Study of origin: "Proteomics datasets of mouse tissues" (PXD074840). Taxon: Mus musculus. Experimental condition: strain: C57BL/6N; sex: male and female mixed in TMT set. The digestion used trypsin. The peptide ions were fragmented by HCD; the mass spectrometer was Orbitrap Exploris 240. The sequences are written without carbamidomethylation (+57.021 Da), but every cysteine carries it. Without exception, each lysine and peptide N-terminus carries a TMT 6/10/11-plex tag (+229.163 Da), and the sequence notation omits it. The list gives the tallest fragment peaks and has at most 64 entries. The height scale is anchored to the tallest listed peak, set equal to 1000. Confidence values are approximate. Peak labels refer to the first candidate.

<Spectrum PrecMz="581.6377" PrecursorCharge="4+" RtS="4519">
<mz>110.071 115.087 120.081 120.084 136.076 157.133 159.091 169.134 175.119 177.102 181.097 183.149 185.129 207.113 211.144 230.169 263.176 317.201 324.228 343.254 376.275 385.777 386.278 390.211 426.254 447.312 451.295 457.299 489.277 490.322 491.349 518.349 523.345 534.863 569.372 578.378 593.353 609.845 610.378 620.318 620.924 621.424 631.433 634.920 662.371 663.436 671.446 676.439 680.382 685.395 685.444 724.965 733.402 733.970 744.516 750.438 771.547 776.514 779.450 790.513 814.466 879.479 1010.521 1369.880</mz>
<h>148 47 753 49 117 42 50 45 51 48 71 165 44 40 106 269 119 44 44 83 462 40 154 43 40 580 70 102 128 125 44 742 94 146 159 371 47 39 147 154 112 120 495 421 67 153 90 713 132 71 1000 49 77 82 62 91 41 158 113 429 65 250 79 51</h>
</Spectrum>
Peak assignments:
376.275 y1+
447.312 y2+
518.349 y3+
631.433 y4+
744.516 y5+
343.254 b1+
771.547 b3+
386.278 b3++
491.349 b5++
534.863 b6++
578.378 b7++
634.920 b8++
1369.880 b9+
685.444 b9++
733.970 b10++
790.513 b11++
569.372 b7-H2O++
676.439 b9-H2O++
724.965 b10-H2O++
157.133 LA-CO internal
183.149 PL-CO internal
185.129 LA internal
211.144 PL internal
324.228 PLI internal
230.169 tag ion
Top candidate: LAKPLSSLTPLILAAK, moderate, 70%; alternatively LAKPLSSLTPLIIAAK, very weak, 25%